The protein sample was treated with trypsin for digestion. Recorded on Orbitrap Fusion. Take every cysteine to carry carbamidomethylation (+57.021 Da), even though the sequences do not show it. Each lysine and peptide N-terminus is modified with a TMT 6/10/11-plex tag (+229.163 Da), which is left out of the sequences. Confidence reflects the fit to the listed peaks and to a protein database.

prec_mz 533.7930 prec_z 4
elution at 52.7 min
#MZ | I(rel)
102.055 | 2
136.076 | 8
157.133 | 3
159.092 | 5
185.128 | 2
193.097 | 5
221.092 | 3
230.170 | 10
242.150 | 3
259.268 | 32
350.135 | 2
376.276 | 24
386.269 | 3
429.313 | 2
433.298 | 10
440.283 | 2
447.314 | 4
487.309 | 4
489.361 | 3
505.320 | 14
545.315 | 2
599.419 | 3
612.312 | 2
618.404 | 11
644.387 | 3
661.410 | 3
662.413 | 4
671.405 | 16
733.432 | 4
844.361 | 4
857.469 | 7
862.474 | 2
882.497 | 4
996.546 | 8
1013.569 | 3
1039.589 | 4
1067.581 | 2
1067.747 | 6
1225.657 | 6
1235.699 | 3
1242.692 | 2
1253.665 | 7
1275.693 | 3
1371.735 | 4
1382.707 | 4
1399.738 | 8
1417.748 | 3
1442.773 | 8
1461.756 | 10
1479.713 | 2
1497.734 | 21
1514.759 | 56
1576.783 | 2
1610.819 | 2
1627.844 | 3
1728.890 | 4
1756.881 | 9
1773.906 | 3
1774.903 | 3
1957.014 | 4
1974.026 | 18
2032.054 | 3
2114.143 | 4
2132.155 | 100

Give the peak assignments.
376.28 -> y1 | 505.32 -> y2 | 618.40 -> y3 | 733.43 -> y4 | 862.47 -> y5 | 1275.69 -> y8 | 1461.76 -> y10 | 1576.78 -> y11 | 386.27 -> b1 | 671.41 -> b4 | 857.47 -> b6 | 1013.57 -> b7 | 1399.74 -> b10 | 1514.76 -> b11 | 1627.84 -> b12 | 1756.88 -> b13 | 487.31 -> y2-H2O | 1728.89 -> y13-H2O | 440.28 -> b2-NH3 | 996.55 -> b7-NH3 | 1067.58 -> b8-NH3 | 1253.67 -> b9-NH3 | 1382.71 -> b10-NH3 | 1497.73 -> b11-NH3 | 1610.82 -> b12-NH3 | 429.31 -> a2 | 1371.74 -> a10 | 2132.16 -> prec | 102.06 -> imm(E) | 159.09 -> imm(W) | 230.17 -> whole tag

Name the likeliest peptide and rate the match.
RAVDADRAWEDLEK
Probability: 99%
Could also be: none